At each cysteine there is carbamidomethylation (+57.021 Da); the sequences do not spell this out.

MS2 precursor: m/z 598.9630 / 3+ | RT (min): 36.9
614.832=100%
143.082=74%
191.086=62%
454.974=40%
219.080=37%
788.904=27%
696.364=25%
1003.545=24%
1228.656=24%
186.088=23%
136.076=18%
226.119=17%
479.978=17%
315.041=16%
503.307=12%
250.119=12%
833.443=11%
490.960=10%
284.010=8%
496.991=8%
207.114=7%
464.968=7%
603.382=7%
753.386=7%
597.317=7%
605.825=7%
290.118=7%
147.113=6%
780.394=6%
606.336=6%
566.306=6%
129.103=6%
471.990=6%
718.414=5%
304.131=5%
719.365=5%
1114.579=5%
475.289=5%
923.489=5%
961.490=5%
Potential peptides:
  SMANYPQGLDDKTNIK (confidence 99%)
Elemental formula: C76H123N21O27S
Calculated monoisotopic mass: 1793.8618 Da
Mass error: +3.0 ppm
Intensity explained: 64%
Protein's organism: Homo sapiens
Neutral mass: 1793.867 Da
Fragment matches: 614.83 [y11++], 191.09 [a2+], 219.08 [b2+], 788.90 [y14++], 696.36 [y12++], 1003.55 [y9+], 1228.66 [y11+], 186.09 [internal-AN], 136.08 [imm(Y)], 226.12 [internal-PQ], 833.44 [y7+], 603.38 [y5+], 753.39 [y13++], 605.83 [y11-H2O++], 290.12 [b3+], 147.11 [y1+], 780.39 [y14-NH3++], 566.31 [y10++], 129.10 [y1-H2O+], 718.41 [y6+], 1114.58 [y10-NH3+], 475.29 [y4+]

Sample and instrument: The biological material was derived from Homo sapiens. For these spectra the fragmentation method was HCD.